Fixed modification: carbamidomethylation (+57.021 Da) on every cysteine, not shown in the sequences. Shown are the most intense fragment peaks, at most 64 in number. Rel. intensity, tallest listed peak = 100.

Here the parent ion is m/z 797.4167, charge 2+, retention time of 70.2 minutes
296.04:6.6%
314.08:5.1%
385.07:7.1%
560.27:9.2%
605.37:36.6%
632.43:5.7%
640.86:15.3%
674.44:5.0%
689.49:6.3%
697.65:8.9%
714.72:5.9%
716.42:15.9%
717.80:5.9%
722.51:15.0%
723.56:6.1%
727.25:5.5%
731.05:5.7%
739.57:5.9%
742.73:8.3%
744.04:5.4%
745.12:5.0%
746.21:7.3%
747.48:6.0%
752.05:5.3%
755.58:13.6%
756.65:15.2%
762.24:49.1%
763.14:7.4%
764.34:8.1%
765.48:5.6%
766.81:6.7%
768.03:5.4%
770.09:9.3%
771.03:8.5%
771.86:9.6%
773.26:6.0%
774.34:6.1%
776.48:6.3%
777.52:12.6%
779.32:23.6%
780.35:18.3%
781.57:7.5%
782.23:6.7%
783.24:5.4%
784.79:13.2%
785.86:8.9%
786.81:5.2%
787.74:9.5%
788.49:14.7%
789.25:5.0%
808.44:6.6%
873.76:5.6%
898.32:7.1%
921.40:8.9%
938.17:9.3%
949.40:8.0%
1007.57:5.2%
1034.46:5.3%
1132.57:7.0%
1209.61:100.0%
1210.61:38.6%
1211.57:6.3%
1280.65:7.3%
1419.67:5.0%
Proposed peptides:
#1 EALAPYFELTNAVR (0.99)
Precursor mass error: -0.6 ppm
Share of listed intensity explained: 41%
Bond coverage: 7 of 13
Precursor neutral mass: 1592.819 Da
Order taken from the database: E1-A2, P5-Y6, F7-E8, T10-V13
Annotation: 296.04 -> b(3)-H2O, 314.08 -> b(3), 385.07 -> b(4), 560.27 -> y(5), 605.37 -> y(10)(2+), 640.86 -> y(11)(2+), 697.65 -> y(12)(2+), 764.34 -> a(7), 774.34 -> b(7)-H2O, 788.49 -> precursor-H2O(2+), 921.40 -> b(8), 949.40 -> y(8), 1034.46 -> b(9), 1209.61 -> y(10), 1210.61 -> y(10)+i, 1280.65 -> y(11), 1419.67 -> b(13)

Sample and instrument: Enzymatic digestion was performed using trypsin. The fragments were produced by CID. Fragment masses are of low resolution, good to about 0.5 m/z.